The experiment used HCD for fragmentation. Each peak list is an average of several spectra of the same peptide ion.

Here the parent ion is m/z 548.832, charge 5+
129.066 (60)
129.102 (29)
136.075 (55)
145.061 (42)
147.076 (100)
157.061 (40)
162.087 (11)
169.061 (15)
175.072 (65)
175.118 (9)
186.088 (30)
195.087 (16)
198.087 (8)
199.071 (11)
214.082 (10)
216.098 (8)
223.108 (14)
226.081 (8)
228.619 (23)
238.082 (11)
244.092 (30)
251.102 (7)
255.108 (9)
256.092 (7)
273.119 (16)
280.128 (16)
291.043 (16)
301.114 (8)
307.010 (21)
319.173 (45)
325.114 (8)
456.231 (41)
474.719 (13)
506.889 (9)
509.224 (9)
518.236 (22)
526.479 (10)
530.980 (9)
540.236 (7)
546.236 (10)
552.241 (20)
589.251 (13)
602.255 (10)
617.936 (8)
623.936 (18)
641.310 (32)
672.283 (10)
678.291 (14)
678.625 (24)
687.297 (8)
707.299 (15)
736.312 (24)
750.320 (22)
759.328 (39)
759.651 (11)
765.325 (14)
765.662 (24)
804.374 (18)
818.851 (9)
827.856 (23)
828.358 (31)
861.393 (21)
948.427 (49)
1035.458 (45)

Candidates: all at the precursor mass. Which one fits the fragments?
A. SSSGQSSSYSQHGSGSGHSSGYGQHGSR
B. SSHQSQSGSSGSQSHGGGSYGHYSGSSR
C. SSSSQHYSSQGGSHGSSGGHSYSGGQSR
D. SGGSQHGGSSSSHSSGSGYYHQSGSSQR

A fits best. Series b and y, matched ions: 21 for A, 2 for B, 6 for C and 4 for D.

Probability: 99%
Peak labels: 136.075 Y immonium, 145.061 internal SG, 147.076 a_2, 157.061 b_2-H2O, 175.072 b_2, 175.118 y_1, 186.088 internal GQ, 195.087 internal HG, 198.087 internal QS-H2O, 216.098 internal QS, 223.108 internal SY-CO, 228.619 y_4 2+, 244.092 b_3-H2O, 251.102 internal SY, 255.108 internal SGQ-H2O, 273.119 internal SGQ, 301.114 b_4-H2O, 319.173 y_3, 456.231 y_4, 474.719 y_9 2+, 509.224 y_10-H2O 2+, 518.236 y_10 2+, 552.241 y_17 3+, 623.936 y_19 3+, 641.310 y_6, 678.291 y_20 3+, 678.625 y_20 3+ iso1, 687.297 y_14 2+, 707.299 y_21 3+, 736.312 y_22 3+, 750.320 y_16-H2O 2+, 759.328 y_16 2+, 765.325 y_23 3+, 765.662 y_23 3+ iso1, 804.374 y_7, 818.851 y_17-H2O 2+, 827.856 y_17 2+, 828.358 y_17 2+ iso1, 861.393 y_8, 948.427 y_9, 1035.458 y_10